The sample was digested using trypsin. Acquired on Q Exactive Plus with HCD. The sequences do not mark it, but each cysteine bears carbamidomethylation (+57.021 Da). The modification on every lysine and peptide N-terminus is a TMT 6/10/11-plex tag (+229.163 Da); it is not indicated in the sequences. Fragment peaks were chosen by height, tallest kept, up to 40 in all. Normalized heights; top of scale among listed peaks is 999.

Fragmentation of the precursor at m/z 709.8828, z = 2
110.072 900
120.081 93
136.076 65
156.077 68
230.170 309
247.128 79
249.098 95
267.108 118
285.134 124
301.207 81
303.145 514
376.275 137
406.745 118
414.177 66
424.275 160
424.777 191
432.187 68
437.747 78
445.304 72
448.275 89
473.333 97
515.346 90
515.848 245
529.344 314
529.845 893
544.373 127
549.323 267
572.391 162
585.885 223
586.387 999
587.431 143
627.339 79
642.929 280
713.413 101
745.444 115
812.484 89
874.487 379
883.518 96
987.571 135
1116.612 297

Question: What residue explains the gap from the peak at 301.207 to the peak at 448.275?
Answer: Here the gap is 147.068, a match for phenylalanine (F) with its residue mass of 147.068.

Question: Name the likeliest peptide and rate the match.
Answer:
1. AFTPVEIEHF (99%)

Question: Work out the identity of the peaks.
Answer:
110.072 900 immonium H
120.081 93 immonium F
136.076 65 ?
156.077 68 ?
230.170 309 tag ion
247.128 79 ?
249.098 95 ?
267.108 118 ?
285.134 124 y2-H2O
301.207 81 b1
303.145 514 y2
376.275 137 ?
406.745 118 ?
414.177 66 y3-H2O
424.275 160 ?
424.777 191 ?
432.187 68 y3
437.747 78 ?
445.304 72 ?
448.275 89 b2
473.333 97 ?
515.346 90 ?
515.848 245 ?
529.344 314 ?
529.845 893 ?
544.373 127 ?
549.323 267 b3
572.391 162 ?
585.885 223 ?
586.387 999 ?
587.431 143 ?
627.339 79 b9++
642.929 280 ?
713.413 101 ?
745.444 115 b5
812.484 89 ?
874.487 379 b6
883.518 96 ?
987.571 135 b7
1116.612 297 b8

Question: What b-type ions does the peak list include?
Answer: b1, b2, b3, b5, b6, b7, b8 and b9.